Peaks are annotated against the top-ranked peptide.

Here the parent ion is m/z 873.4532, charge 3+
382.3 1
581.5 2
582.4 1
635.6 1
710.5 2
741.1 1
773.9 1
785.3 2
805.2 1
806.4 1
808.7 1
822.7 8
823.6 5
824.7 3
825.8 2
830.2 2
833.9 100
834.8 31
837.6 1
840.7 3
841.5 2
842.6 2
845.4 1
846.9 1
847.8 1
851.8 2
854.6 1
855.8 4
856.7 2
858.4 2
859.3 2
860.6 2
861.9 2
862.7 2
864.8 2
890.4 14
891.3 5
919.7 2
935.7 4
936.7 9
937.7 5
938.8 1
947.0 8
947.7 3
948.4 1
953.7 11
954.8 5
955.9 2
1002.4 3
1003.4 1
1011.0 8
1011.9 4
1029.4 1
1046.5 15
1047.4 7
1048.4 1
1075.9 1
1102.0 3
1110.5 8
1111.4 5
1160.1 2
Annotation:
- 833.9: y16^2
- 890.4: y17^2
- 947.0: y18^2
- 1011.0: y19^2
- 1046.5: y20^2
- 1110.5: y21^2
- 953.7: b9
- 822.7: b8-H2O
- 935.7: b9-H2O
- 936.7: b9-NH3 or b18-H2O^2
- 954.8: b9 13C
Top candidate: EGNVQAQLIPPSDAPKDEVIAAAER
Posterior probability: 0.99
PTMs: none; Calculated mass: 2617.3348 Da; Intensity explained: 58%; Bond coverage: 6 of 24; Observed mass: 2617.338 Da; Order not fixed by the main ion series: E1-V4, P10-R25

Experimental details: Sample origin: Selaginella moellendorffii. Co-fractionation mass spectrometry of a native protein extract from the spike moss Selaginella moellendorffii to discover conserved protein complexes. One extract from green tissue was separated by size exclusion chromatography and by a triple-column ion exchange series, and each fraction was analysed by LC-MS/MS. Sample conditions: run type: fraction series; material: green tissue; extract: native protein extract, size exclusion chromatography; fraction: SEC fraction 20. Proteins were digested with trypsin. Spectra were acquired on Orbitrap Fusion Lumos. Fragments were measured at unit resolution, so match them within 0.5 m/z.